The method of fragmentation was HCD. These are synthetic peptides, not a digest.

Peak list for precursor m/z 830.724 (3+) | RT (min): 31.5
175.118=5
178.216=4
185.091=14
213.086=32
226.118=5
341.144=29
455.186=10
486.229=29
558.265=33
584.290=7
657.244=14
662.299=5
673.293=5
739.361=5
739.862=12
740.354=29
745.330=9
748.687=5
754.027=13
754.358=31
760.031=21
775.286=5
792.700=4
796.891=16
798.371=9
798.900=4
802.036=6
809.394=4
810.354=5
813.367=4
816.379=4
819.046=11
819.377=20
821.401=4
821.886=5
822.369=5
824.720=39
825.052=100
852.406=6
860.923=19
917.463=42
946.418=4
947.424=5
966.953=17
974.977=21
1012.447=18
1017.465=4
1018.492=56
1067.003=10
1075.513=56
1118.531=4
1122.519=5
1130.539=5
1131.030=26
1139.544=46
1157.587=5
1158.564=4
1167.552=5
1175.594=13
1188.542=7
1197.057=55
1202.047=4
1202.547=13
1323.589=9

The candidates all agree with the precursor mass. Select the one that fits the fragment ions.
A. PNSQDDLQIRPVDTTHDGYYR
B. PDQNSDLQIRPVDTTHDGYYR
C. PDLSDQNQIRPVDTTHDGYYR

B, that is, PDQNSDLQIRPVDTTHDGYYR.

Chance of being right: 0.99
Ion assignments:
  175.118 y(1)
  558.265 y(4)
  673.293 y(5)
  810.354 y(6)
  1012.447 y(8)
  1323.589 y(11)
  662.299 y(11)^2
  740.354 y(12)^2
  796.891 y(13)^2
  860.923 y(14)^2
  917.463 y(15)^2
  974.977 y(16)^2
  1018.492 y(17)^2
  1075.513 y(18)^2
  1139.544 y(19)^2
  760.031 y(19)^3
  1197.057 y(20)^2
  798.371 y(20)^3
  213.086 b(2)
  341.144 b(3)
  455.186 b(4)
  657.244 b(6)
  584.290 b(10)^2
  739.862 b(13)^2
  966.953 b(17)^2
  852.406 y(14)-17^2
  1067.003 y(18)-17^2
  1130.539 y(19)-18^2
  1131.030 y(19)-17^2
  1188.542 y(20)-17^2
  185.091 a(2)
  824.720 parent-18^3
  825.052 parent-17^3